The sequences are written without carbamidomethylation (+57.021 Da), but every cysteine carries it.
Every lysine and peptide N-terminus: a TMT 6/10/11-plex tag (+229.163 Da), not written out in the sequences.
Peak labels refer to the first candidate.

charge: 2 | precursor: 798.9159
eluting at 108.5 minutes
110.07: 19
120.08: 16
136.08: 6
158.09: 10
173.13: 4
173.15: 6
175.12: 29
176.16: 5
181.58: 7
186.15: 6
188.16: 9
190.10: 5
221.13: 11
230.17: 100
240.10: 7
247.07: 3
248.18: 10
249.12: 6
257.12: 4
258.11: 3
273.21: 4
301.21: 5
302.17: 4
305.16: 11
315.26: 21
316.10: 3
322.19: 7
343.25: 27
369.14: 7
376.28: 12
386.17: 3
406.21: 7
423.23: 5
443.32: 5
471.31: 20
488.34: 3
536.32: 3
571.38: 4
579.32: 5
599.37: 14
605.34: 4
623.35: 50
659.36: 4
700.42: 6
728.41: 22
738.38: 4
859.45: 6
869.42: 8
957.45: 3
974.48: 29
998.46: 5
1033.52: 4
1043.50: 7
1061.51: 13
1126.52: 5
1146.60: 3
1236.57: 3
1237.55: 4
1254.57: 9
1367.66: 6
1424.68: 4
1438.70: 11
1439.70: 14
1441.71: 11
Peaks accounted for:
m/z 175.12: y1
m/z 322.19: y2
m/z 423.23: y3
m/z 536.32: y4
m/z 623.35: y5
m/z 738.38: y6
m/z 869.42: y7
m/z 998.46: y8
m/z 1126.52: y9
m/z 1254.57: y10
m/z 343.25: b1
m/z 471.31: b2
m/z 599.37: b3
m/z 728.41: b4
m/z 859.45: b5
m/z 974.48: b6
m/z 1061.51: b7
m/z 158.09: y1-NH3
m/z 305.16: y2-NH3
m/z 406.21: y3-NH3
m/z 605.34: y5-H2O
m/z 1236.57: y10-H2O
m/z 1237.55: y10-NH3
m/z 957.45: b6-NH3
m/z 1043.50: b7-H2O
m/z 315.26: a1
m/z 443.32: a2
m/z 571.38: a3
m/z 700.42: a4
m/z 1033.52: a7
m/z 221.13: int(TF-CO)
m/z 240.10: int(QE-H2O)
m/z 247.07: int(MD)
m/z 249.12: int(TF)
m/z 257.12: int(QQ)
m/z 258.11: int(QE)
m/z 302.17: int(SLT)
m/z 386.17: int(QQE)
m/z 120.08: immonium F
m/z 230.17: whole tag
What it could be:
* LQQEMDSLTFR, 0.99
PTMs: only the fixed ones
Share of listed intensity explained: 75%
Backbone bonds with an ion: 10 of 10
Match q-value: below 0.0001
Protein: Protein phosphatase 1 regulatory subunit 21 (Ppp1r21, Q3TDD9)
Position in protein: 55-65
Order not shown by the fragments: none

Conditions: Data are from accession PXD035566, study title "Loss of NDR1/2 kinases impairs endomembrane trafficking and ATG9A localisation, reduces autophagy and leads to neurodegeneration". The sample was prepared from Mus musculus. Sample details: strain: C57BL/6J background; material: hippocampus; time: postnatal day 20; extract: total proteome (phospho-enrichment flow-through), high-pH reversed-phase fraction; tmt mix: 5 control and 5 Ndr1/2 double knockout hippocampi; fraction: high-pH fraction 4. Proteolytic enzyme: trypsin. Fragmentation: HCD; instrument: Orbitrap Eclipse.